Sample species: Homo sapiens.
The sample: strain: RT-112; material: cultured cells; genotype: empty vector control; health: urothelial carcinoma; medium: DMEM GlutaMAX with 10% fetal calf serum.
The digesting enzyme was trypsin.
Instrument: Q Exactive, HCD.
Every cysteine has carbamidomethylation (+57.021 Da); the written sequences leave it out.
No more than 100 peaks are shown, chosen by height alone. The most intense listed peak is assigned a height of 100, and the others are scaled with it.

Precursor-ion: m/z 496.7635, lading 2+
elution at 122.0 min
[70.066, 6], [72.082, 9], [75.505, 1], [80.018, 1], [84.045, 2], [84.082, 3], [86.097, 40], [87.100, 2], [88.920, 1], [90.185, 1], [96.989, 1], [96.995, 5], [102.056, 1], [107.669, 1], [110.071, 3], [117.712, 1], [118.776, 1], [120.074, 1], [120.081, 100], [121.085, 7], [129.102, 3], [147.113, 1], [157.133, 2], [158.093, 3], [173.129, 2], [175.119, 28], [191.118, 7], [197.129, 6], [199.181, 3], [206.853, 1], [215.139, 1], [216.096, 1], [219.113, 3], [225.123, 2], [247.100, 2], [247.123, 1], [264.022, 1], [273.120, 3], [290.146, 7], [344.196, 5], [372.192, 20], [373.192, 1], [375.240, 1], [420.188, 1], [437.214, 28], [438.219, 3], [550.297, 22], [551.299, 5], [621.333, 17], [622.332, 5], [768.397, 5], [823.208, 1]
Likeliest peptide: [-17.0265]-QLFALFDR
Confidence in the match: 99%
Next best: n/a
Modified residues: cyclisation to pyroglutamate on the N-terminus
Calculated monoisotopic mass: 991.5127 Da
Mass error: -0.3 ppm
Matched intensity: 84%
Bond coverage: 6 of 7
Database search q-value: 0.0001
Species: Homo sapiens
Order taken from the database: Q1-L2
Fragment ions:
84.05 → a1
86.10 → Imm-L/I
87.10 → Imm-L/I iso1
120.08 → Imm-F
121.09 → Imm-F iso1
158.09 → y1-17
175.12 → y1
191.12 → internal FA-28
197.13 → a2
219.11 → internal FA
225.12 → b2
273.12 → y2-17
290.15 → y2
344.20 → a3
372.19 → b3
373.19 → b3 iso1
420.19 → y3-17
437.21 → y3
438.22 → y3 iso1
550.30 → y4
551.30 → y4 iso1
621.33 → y5
622.33 → y5 iso1
768.40 → y6